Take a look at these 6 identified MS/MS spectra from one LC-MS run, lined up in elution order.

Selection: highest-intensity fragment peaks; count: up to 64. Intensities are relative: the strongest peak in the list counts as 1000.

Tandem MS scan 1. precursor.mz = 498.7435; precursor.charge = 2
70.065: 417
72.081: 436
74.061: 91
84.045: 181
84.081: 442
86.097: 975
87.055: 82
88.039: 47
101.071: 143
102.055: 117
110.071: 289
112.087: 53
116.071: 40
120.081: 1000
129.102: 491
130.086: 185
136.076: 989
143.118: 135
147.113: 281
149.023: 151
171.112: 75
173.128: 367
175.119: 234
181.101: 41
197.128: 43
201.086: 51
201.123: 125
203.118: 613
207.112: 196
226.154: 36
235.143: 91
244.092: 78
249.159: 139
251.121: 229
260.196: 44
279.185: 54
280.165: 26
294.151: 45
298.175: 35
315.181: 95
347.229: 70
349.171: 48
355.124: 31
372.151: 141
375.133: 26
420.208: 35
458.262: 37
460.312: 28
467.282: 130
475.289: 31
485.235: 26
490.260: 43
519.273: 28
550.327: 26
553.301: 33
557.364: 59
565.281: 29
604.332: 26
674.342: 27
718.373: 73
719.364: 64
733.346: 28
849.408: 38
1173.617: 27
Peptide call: FMNEQLSK
How sure: high
Error: -2.2 ppm
Residues the ladder does not order: L6-S7
Fragment ions:
  84.045 E-H2O immonium
  84.081 K-NH3 immonium
  86.097 L/I immonium
  87.055 N immonium
  101.071 Q immonium
  102.055 E immonium
  120.081 F immonium
  129.102 y1-H2O
  130.086 y1-NH3
  147.113 y1
  251.121 a2
  294.151 y5-NH3(2+)
  347.229 y3
  372.151 NEQ internal
  375.133 MNE internal
  458.262 y4-NH3
  475.289 y4
  485.235 NEQL internal
  604.332 y5
  718.373 y6
  849.408 y7

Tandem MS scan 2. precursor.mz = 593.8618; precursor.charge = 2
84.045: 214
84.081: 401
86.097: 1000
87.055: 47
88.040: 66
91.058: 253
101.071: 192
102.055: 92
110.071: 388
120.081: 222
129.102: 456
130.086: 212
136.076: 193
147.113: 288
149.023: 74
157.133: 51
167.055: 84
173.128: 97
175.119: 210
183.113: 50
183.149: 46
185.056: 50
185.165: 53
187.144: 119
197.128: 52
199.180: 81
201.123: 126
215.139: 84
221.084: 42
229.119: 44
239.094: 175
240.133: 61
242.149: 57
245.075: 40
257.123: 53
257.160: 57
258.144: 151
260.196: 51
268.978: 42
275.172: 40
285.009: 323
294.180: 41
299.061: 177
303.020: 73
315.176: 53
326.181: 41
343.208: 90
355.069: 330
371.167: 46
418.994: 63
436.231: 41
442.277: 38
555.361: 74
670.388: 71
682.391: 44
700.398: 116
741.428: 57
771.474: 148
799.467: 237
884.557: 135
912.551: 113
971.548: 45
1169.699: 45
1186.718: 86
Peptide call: IRELTSVLQK
How sure: fairly high
Error: +0.8 ppm
Residues the ladder does not order: I1-S6
Fragment ions:
  84.045 E-H2O immonium
  84.081 K-NH3 immonium
  86.097 L/I immonium
  101.071 Q immonium
  102.055 E immonium
  129.102 y1-H2O
  130.086 y1-NH3
  147.113 y1
  257.160 y2-H2O
  258.144 y2-NH3
  275.172 y2
  682.391 b6-H2O
  700.398 b6
  771.474 a7
  799.467 b7
  884.557 a8
  912.551 b8
  1186.718 precursor
Probably mixed in: DSDEADLVPAR (2+, m/z 594.28): y1 175.119, y3 343.208, y4 442.277, y5 555.361, y6 670.388, y7 741.428

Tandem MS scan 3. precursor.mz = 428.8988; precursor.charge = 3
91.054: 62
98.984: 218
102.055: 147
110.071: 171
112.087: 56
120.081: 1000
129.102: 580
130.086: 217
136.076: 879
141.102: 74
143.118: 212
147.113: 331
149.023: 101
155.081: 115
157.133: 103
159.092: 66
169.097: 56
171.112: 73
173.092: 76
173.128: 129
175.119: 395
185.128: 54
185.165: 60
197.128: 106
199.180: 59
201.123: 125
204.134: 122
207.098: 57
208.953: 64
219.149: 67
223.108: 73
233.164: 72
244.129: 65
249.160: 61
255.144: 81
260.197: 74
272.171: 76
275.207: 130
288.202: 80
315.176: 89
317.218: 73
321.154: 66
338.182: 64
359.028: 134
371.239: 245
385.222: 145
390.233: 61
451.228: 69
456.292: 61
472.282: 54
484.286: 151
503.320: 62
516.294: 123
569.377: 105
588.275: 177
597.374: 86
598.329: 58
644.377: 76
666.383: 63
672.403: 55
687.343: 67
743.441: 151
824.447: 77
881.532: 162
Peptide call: EAIFGTYIDKK
How sure: high
Error: -1.2 ppm
Residues the ladder does not order: E1-F4, G5-T6
Fragment ions:
  102.055 a1
  120.081 F immonium
  129.102 y1-H2O
  130.086 y1-NH3
  136.076 Y immonium
  147.113 y1
  173.092 a2
  275.207 y2
  390.233 y3
  503.320 y4
  666.383 y5
  824.447 y7

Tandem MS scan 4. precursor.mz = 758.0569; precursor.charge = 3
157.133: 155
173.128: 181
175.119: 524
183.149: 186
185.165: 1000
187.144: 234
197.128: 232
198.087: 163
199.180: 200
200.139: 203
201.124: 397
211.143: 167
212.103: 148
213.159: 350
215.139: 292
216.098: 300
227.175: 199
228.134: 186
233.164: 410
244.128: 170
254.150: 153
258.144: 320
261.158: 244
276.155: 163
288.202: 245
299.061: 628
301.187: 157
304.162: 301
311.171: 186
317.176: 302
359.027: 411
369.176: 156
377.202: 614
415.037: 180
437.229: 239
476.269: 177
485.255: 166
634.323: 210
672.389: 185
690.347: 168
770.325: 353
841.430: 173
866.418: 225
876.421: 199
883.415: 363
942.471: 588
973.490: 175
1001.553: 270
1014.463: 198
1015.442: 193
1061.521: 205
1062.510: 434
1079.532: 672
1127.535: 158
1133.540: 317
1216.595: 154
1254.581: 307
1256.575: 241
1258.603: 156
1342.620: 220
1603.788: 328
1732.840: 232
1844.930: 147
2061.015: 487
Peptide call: LVNTLQADADRLEDELVTEK
How sure: fairly high
Error: -4.6 ppm
Residues the ladder does not order: L1-V2, A7-L16, E19-K20
Fragment ions:
  185.165 a2
  213.159 b2
  258.144 y2-H2O
  276.155 y2
  377.202 y3
  476.269 y4
  866.418 y15(2+)
  973.490 y17(2+)
  1603.788 y14
  1844.930 y16

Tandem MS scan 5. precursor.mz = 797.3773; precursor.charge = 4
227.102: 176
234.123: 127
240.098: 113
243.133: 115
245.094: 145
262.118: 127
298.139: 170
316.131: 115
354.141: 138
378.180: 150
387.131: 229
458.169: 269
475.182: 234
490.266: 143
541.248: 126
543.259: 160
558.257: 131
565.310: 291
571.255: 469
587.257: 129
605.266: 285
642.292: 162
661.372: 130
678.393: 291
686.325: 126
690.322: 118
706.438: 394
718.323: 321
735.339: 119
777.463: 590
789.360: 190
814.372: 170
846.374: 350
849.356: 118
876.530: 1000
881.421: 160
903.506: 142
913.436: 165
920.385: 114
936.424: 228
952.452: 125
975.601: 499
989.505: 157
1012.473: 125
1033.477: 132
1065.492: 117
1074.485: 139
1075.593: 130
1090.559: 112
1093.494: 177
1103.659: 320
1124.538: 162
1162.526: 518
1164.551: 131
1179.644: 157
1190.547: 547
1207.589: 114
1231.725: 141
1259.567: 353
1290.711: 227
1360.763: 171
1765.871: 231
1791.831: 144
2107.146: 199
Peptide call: LRDYILETASKPDFDYPPEFFTYC(cam)AK
How sure: fairly high
Error: -8.0 ppm
Residues the ladder does not order: L1-I5, L6-E7, T8-A9, S10-K11, P12-Y16, C24-K26
Fragment ions:
  378.180 y3
  541.248 y4
  642.292 y5
  661.372 b5
  789.360 y6
  903.506 b7
  936.424 y7
  1065.492 y8
  1075.593 b9
  1162.526 y9
  1259.567 y10
  1290.711 b11

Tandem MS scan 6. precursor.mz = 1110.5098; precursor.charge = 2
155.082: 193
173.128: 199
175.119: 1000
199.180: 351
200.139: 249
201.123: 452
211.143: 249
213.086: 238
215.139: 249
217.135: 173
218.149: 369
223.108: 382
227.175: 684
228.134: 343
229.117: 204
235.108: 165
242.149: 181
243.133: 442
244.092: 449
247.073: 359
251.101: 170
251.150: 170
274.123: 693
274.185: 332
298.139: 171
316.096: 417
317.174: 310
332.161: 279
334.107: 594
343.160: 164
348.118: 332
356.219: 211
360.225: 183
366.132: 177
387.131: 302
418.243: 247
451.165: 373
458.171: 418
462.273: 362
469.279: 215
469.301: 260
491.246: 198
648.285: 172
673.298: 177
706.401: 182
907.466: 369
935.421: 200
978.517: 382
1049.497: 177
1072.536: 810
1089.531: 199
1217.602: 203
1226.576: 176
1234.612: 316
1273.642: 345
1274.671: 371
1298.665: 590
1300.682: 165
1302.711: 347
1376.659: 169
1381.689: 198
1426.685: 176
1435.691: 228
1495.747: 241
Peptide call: MDSYVDQFQQAGGSMIMLAK
How sure: fairly high
Error: -0.5 ppm
Residues the ladder does not order: M1-D2, Y4-Q7, G12-S14, M15-I16, M17-L18, A19-K20
Fragment ions:
  200.139 y2-H2O
  201.123 y2-NH3
  218.149 y2
  247.073 b2
  316.096 b3-H2O
  332.161 SMI internal
  334.107 b3
  343.160 VDQ internal
  348.118 DSY-H2O internal
  366.132 DSY internal
  462.273 y4
  706.401 y6
  907.466 y9
  978.517 y10
  1089.531 y11-NH3
  1217.602 y12-NH3
  1234.612 y12
  1381.689 y13

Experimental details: Species: Schistosoma mansoni. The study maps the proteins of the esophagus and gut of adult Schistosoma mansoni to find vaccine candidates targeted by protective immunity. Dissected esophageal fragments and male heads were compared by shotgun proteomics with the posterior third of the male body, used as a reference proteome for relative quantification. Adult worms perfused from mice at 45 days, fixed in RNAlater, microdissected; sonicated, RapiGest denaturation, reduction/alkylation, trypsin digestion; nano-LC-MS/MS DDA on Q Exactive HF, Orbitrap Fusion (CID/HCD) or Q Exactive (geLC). Recorded for this sample: material: male head; time: adult, 45 days after mouse infection; sex: male. Proteins were digested with trypsin.